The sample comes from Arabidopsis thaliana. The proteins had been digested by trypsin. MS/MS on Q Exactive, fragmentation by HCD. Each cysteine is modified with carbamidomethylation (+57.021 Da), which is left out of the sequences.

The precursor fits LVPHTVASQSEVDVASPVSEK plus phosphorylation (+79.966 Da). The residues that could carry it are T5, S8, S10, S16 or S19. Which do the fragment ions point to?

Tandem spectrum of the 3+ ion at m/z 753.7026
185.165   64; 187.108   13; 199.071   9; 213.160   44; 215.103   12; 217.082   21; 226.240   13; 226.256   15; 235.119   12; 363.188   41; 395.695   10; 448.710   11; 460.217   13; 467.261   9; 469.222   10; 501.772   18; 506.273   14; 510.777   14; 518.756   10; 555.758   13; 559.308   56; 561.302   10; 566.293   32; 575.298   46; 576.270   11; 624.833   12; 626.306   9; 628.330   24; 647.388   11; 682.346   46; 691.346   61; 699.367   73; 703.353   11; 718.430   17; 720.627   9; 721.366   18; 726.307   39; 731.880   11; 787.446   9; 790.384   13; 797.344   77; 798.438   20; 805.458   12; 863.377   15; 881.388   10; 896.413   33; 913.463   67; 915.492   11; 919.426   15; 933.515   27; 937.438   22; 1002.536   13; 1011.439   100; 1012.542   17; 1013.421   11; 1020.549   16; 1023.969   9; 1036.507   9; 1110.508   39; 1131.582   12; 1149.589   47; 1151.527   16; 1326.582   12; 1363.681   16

The modification sits at S16, so the peptide is LVPHTVASQSEVDVAS[+79.9663]PVSEK. Judged by y3 at 363.188 and y5 at 559.308, the fit is to S16 and not to S19. Modification at S16 explains y7 at 797.344, y9 at 1011.439 and b11 at 1149.589; modification at S10 does not. Placement on S16 fits y7 at 797.344, y9 at 1011.439 and b11 at 1149.589; placement on S8 does not.

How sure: secure, 99%
Assigned peaks:
185.165 → a2
187.108 → int. VS
199.071 → int. SE-18
213.160 → b2
215.103 → int. VD
217.082 → int. SE
235.119 → int. PH
363.188 → y3
448.710 → y8^2
467.261 → b9^2
501.772 → b10-18^2
506.273 → int. PHTVA
510.777 → b10^2
555.758 → y10^2
559.308 → y5
566.293 → b11-18^2
575.298 → b11^2
624.833 → b12^2
628.330 → y6-98
647.388 → b6
682.346 → b13^2
699.367 → y7-98
718.430 → b7
726.307 → y6
731.880 → b14^2
787.446 → b8-18
797.344 → y7
798.438 → y8-98
805.458 → b8
896.413 → y8
913.463 → y9-98
933.515 → b9
1002.536 → b10-18
1011.439 → y9
1020.549 → b10
1023.969 → y19^2
1110.508 → y10
1131.582 → b11-18
1149.589 → b11
1326.582 → y12
1363.681 → b13